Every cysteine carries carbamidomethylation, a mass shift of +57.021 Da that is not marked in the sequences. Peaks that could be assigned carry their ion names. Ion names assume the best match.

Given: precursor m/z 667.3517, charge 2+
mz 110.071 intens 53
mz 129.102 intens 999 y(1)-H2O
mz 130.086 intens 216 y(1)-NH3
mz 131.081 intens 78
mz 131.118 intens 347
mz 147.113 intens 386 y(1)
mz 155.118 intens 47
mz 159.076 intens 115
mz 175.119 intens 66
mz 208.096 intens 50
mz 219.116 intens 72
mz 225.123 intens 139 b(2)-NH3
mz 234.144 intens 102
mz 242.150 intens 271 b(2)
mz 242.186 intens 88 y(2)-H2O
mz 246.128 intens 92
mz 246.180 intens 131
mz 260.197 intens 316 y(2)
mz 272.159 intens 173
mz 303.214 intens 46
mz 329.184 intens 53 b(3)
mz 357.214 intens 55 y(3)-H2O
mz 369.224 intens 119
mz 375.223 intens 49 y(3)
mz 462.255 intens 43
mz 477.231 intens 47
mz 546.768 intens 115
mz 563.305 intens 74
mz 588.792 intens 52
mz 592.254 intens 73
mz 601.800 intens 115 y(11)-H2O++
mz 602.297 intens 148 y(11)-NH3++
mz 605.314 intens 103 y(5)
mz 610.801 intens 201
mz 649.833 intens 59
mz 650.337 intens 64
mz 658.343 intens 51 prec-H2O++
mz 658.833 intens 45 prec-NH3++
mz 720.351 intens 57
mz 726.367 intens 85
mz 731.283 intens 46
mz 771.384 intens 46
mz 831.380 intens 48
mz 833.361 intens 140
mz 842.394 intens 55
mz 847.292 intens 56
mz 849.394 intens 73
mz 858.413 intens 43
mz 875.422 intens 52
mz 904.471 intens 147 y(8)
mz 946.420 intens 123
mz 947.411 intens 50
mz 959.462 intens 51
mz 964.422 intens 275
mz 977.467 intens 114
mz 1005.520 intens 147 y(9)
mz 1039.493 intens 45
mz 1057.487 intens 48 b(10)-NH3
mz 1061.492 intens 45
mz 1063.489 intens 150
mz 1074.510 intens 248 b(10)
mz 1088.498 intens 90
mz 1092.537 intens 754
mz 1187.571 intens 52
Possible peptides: {"LQSTGNKTEDLK": "99%"}
Formula: C55H96N16O22
Monoisotopic mass: 1332.6885 Da
Mass error: +0.3 ppm
Share of listed intensity explained: 44%
Cleavages seen: 7 of 11
From protein: Zinc finger RNA-binding protein (Zfr, O88532)
Protein's organism: Mus musculus
Precursor neutral mass: 1332.689 Da
Order taken from the database: L1-Q2, G5-K7, T8-E9
Likely also present: SALVDEKDQDSK, 2+, precursor 667.83. Ions: 159.076 (b(2)), 234.144 (y(2)), 272.159 (b(3)), 477.231 (y(4)), 592.254 (y(5)), 720.351 (y(6)), 849.394 (y(7)), 964.422 (y(8)), 1063.489 (y(9))

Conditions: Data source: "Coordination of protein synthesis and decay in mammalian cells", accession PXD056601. The material is from Mus musculus. The study asks how changes in global protein synthesis rates alter protein degradation and dilution rates in mammalian cells. It combines live-cell imaging and modelling with label-free proteomics of mouse fibroblasts (NIH/3T3) and mouse embryonic stem cells (CGR8) treated with cycloheximide or DMSO vehicle. Digest: trypsin. The spectra come from Orbitrap Exploris 480, and fragmentation was by HCD.